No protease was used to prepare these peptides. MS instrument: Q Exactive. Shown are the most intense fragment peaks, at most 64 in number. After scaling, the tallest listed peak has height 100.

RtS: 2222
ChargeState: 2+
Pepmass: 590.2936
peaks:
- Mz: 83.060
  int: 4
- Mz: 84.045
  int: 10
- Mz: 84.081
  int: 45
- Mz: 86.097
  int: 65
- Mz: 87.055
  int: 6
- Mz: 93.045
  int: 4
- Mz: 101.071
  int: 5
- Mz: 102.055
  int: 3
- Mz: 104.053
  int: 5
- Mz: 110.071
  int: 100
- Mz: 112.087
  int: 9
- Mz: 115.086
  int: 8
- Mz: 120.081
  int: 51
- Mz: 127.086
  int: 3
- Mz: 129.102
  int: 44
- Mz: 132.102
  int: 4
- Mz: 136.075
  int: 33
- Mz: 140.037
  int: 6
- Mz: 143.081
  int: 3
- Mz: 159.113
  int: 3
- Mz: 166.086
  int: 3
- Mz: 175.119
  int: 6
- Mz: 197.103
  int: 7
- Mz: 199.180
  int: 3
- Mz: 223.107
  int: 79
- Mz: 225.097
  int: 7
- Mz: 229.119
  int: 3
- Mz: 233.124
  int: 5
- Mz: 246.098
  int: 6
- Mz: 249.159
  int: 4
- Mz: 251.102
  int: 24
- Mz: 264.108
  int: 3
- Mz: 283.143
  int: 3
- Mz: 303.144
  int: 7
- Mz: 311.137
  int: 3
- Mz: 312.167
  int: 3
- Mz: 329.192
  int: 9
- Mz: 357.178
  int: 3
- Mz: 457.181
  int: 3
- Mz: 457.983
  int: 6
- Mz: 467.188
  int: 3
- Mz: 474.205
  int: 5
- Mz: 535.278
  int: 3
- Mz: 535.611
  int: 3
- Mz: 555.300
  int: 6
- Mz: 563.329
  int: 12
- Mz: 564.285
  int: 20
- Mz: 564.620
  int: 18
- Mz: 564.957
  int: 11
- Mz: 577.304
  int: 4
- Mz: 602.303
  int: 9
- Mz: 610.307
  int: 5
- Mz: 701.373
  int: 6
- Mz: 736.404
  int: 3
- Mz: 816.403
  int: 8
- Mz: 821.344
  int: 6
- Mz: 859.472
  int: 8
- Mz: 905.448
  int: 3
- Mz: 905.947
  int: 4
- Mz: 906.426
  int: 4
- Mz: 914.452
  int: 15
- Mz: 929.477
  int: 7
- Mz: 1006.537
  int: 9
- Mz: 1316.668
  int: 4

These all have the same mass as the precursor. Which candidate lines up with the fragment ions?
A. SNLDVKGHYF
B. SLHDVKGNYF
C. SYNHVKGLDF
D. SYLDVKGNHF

Best fit: D

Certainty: 99%
Matched peaks: [(110.071, "immonium H"), (223.107, "a2"), (86.097, "immonium L/I"), (120.081, "immonium F"), (84.081, "immonium K-NH3"), (136.075, "immonium Y"), (251.102, "b2"), (602.303, "y5"), (816.403, "y7"), (303.144, "y2"), (929.477, "y8"), (87.055, "immonium N"), (701.373, "y6"), (474.205, "y4"), (166.086, "y1"), (229.119, "internal LD"), (457.181, "y4-NH3")]